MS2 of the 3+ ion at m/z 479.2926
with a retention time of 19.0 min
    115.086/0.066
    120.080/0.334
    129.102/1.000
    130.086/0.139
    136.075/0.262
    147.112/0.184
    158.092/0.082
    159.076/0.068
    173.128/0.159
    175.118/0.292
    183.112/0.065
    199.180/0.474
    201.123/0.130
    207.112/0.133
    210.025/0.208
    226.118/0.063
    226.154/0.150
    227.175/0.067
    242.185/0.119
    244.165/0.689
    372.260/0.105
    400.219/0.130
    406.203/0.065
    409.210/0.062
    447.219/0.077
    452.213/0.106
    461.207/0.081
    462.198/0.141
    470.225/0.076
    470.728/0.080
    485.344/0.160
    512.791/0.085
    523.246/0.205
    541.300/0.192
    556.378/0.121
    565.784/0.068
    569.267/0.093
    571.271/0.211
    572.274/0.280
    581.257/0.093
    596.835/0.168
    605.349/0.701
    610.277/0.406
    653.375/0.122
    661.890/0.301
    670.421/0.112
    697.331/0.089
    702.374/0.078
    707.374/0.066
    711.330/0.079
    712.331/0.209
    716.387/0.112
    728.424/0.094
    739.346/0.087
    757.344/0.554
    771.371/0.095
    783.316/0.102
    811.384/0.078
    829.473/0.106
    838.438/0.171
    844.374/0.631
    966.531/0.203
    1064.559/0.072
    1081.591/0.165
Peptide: IIKGPEQNALKPK, high
PTMs: none
Theoretical neutral mass: 1434.8558 Da
Mass error: +0.1 ppm
Species: Pisum sativum
Observed mass: 1434.856 Da
Peak identities: 147.112 (y1), 244.165 (y2), 372.260 (y3), 485.344 (y4), 556.378 (y5), 670.421 (y6), 512.791 (y9^2), 1081.591 (y10), 541.300 (y10^2), 605.349 (y11^2), 661.890 (y12^2), 227.175 (b2), 129.102 (y1-18), 130.086 (y1-17), 226.154 (y2-18), 1064.559 (y10-17), 596.835 (y11-17^2), 653.375 (y12-17^2), 199.180 (a2)

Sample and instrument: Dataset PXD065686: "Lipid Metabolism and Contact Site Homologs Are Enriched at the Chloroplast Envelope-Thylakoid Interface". Source organism: Lathyrus oleraceus. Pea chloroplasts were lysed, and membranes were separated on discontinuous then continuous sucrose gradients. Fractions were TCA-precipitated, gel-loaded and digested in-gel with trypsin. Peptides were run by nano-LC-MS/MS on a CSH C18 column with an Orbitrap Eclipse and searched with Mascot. Recorded for this sample: material: chloroplast membrane fraction; extract: sucrose gradient membrane fraction, in-gel tryptic digest. The sample was digested using trypsin. Note that the instrument was Orbitrap Eclipse.